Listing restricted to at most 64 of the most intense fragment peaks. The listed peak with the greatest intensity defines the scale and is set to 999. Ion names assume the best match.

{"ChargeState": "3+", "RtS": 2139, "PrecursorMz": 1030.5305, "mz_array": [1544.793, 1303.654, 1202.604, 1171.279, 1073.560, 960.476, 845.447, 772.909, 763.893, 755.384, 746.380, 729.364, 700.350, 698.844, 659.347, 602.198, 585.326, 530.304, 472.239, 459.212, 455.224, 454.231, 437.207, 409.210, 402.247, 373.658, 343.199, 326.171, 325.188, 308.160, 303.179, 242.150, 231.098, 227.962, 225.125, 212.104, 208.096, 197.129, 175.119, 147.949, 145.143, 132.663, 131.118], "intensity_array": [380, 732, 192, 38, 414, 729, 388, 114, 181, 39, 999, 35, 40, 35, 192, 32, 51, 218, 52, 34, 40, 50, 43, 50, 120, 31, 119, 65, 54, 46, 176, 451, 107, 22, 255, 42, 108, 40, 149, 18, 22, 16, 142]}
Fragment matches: y1 at 175.119; int(TE) at 231.098; int(LQ) at 242.150; y2 at 303.179; int(LQT-H2O) at 325.188; int(LQT) at 343.199; y3 at 402.247; int(TELD) at 459.212; int(LQTE) at 472.239; y4 at 530.304; y5 at 659.347; y6 at 746.380; y13-H2O²⁺ at 763.893; y7 at 845.447; y8 at 960.476; y9 at 1073.560; y10 at 1202.604; y11 at 1303.654; y13 at 1544.793
ID: [Acetyl]-QLMFEEKNKAQRLQTELDVSEQVQR
Reliability: high, 90%
Share of listed intensity explained: 81%
Protein match: Rab GTPase-binding effector protein 1 (RABEP1, Q15276)
Measured neutral mass: 3088.570 Da

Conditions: This sample is of Homo sapiens origin. Fragmentation used: HCD.